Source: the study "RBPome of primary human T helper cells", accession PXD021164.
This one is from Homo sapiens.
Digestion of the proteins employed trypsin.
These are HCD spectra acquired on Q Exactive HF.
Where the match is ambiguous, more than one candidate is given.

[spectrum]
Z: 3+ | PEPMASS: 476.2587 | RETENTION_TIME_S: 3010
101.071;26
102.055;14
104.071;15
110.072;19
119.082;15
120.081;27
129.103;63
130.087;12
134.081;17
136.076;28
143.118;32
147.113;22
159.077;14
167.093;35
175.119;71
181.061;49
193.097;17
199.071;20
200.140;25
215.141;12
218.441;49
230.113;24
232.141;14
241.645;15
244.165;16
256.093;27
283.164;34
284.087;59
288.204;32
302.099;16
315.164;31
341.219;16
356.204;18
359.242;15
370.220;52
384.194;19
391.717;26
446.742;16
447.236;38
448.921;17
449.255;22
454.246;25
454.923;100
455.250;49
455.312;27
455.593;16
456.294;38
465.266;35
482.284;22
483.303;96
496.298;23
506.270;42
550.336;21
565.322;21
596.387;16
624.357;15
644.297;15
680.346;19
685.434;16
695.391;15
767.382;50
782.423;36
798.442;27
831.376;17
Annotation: {"175.119": "y1 +R", "288.204": "y2 +L", "482.284": "y3 +H[Carbamidomethyl]", "241.645": "y3++", "315.164": "y4++ +M[Oxidation]", "831.376": "y6 +SD", "370.220": "b3 +RVN", "483.303": "b4 +I", "596.387": "b5 +L", "798.442": "b7 +SD", "565.322": "y4-CH4SO", "283.164": "y4-CH4SO++", "680.346": "y5-CH4SO", "767.382": "y6-CH4SO", "120.081": "b2-NH3++", "455.312": "a4", "454.923": "p-CH4SO+++", "341.219": "internal NIL", "110.072": "immonium H"}
Best match: RVNILSDM[Oxidation]H[Carbamidomethyl]LR (fairly confident, 90%)
PTMs: oxidation on M8 and carbamidomethylation on H9
Elemental formula: C59H103N21O18S
Theoretical neutral mass: 1425.7511 Da
Intensity explained: 38%
Source protein: RNA-binding protein FXR1 (FXR1, P51114)
Protein positions: 180-190
Order not fixed by the main ion series: R1-N3, S6-D7